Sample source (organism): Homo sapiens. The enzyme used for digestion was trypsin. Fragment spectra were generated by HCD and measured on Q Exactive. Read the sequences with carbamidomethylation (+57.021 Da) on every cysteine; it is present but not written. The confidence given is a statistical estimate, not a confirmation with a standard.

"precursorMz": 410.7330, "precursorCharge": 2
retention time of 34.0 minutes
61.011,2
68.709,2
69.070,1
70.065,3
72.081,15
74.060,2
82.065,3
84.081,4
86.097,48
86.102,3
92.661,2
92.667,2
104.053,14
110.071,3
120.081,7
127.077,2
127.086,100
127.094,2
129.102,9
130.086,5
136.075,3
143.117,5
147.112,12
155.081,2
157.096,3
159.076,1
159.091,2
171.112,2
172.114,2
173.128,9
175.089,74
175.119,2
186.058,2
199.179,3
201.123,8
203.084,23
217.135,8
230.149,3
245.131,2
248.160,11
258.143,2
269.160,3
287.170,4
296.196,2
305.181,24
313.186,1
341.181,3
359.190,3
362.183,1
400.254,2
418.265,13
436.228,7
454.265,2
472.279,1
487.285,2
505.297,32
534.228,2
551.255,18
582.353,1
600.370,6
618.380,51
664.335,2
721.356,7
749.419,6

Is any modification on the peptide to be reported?
None.

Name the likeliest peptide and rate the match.
AMLSLGTK (0.99)

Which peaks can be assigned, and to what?
imm(T) = 74.060, imm(K-NH3) = 84.081, imm(L/I) = 86.097, imm(M) = 104.053, y1-H2O+ = 129.102, y1-NH3+ = 130.086, LG-CO internal = 143.117, y1+ = 147.112, GT internal = 159.076, LG internal = 171.112, a2+ = 175.089, y4-NH3++ = 201.123, b2+ = 203.084, ML-CO internal = 217.135, y2-H2O+ = 230.149, ML internal = 245.131, y2+ = 248.160, SLG internal = 258.143, y3-H2O+ = 287.170, y3+ = 305.181, SLGT internal = 359.190, y4-H2O+ = 400.254, y4+ = 418.265, y5-H2O+ = 487.285, y5+ = 505.297, y6-H2O+ = 600.370, y6+ = 618.380, y7+ = 749.419

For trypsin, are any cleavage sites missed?
None present.

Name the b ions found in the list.
b2.

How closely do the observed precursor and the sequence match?
Referenced to the computed m/z of 410.7335, the error is -1.2 ppm.